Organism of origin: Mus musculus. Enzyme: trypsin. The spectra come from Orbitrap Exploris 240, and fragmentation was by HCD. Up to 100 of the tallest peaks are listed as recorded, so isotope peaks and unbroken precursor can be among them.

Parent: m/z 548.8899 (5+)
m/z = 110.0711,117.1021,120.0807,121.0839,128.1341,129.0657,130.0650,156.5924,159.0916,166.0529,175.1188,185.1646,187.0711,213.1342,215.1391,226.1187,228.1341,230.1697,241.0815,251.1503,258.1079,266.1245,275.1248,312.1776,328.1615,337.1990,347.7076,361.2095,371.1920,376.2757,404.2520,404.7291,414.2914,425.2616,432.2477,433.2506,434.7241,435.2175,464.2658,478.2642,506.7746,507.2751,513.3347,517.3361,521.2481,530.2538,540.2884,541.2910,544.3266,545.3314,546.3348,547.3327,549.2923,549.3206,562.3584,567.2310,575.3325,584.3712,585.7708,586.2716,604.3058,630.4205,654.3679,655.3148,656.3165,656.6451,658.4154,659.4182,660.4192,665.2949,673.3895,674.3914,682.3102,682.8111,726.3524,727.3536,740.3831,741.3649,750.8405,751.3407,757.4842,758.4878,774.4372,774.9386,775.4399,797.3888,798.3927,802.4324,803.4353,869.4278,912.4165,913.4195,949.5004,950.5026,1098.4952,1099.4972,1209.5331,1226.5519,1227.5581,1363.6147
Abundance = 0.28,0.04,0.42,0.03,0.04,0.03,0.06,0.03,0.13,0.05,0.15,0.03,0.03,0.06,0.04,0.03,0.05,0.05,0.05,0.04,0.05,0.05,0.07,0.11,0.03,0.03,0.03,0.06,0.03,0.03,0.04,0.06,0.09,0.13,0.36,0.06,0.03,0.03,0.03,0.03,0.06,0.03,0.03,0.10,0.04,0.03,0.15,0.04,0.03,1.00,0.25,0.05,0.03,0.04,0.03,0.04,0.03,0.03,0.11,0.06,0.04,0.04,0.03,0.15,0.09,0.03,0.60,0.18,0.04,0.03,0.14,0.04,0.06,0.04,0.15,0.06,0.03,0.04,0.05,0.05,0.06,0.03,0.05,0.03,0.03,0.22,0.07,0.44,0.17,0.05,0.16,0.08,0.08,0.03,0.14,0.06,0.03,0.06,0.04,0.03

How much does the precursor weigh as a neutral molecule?
Multiplying (m/z − 1.00728) by 5 gives a neutral mass of 2739.413 Da.

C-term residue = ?
The residue is arginine (R).

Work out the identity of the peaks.
175.1188 y1, 312.1776 y2, 156.5924 y2^2, 425.2616 y3, 213.1342 y3^2, 540.2884 y4, 655.3148 y5, 328.1615 y5^2, 726.3524 y6, 797.3888 y7, 912.4165 y8, 1098.4952 y9, 1226.5519 y10, 1363.6147 y11, 682.3102 y11^2, 750.8405 y12^2, 361.2095 b1, 432.2477 b2, 545.3314 b3, 658.4154 b4, 757.4842 b5, 1209.5331 y10-17, 404.2520 a2, 517.3361 a3, 630.4205 a4, 187.0711 int(DA), 228.1341 int(VQ), 251.1503 int(LH), 258.1079 int(QE), 266.1245 int(HQ), 275.1248 int(HH), 371.1920 int(QEL), 567.2310 int(HQWD), 110.0711 immonium H, 159.0916 immonium W, 230.1697 cleaved tag, 128.1341 reporter ion, 433.2506 b2 13C, 541.2910 y4 13C, 546.3348 b3 13C, 656.3165 y5 13C, 659.4182 b4 13C, 660.4192 b4 13C2, 682.8111 y11^2 13C, 727.3536 y6 13C, 751.3407 y12^2 13C, 758.4878 b5 13C, 798.3927 y7 13C, 913.4195 y8 13C, 1099.4972 y9 13C, 1227.5581 y10 13C

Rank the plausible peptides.
[TMT6plex]-MALLVQELLHHQWDAADDIHR
Probability: 0.99
Other candidates: none close

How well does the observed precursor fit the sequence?
Taking 548.8896 as the calculated m/z, the error equals +0.5 ppm.

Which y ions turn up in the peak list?
y1, y2, y3, y4, y5, y6, y7, y8, y9, y10, y11 and y12.

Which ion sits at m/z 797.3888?
The signal at m/z 797.3888 corresponds to y7, namely the last 7 residues (AADDIHR), charge 1+.